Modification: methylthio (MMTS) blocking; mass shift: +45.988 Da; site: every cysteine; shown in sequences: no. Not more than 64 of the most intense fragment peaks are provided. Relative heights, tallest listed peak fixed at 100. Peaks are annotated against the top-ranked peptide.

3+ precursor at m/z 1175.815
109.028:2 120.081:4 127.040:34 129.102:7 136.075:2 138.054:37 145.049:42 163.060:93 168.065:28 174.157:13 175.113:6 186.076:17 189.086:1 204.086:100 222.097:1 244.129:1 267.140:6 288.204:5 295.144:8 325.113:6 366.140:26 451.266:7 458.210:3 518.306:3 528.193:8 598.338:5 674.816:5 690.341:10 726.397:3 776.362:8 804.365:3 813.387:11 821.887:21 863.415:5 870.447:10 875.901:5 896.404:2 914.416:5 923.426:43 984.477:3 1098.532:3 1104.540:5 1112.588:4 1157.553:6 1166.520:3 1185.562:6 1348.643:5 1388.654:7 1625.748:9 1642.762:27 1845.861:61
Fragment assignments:
mz,ion
288.204,y(2) +IR
451.266,y(3) +Y
598.338,y(4) +F
726.397,y(5) +Q
870.447,y(7) +GS
984.477,y(8) +N
1098.532,y(9) +N
1185.562,y(10) +S
1348.643,y(11) +Y
674.816,y(11)^2
295.144,b(2) +FF
458.210,b(3) +Y
138.054,HexNAc fragment oxonium
168.065,HexNAc-2H2O oxonium
186.076,HexNAc-H2O oxonium
204.086,HexNAc oxonium
366.140,HexHexNAc oxonium
528.193,Hex2HexNAc oxonium
821.887,Y0^2
923.426,Y1^2
1642.762,Y0
1845.861,Y1
120.081,immonium F
136.075,immonium Y
Match: FFYSNNGSQFYIR, glycosylated (about 1882 Da of glycan, composition uncertain), taking the precursor as the M+1 isotope peak (very likely)

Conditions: The sample was prepared from Saccharomyces cerevisiae. Experimental condition: material: extracellular vesicles. Proteins were digested with trypsin. The instrument in this experiment was Q Exactive.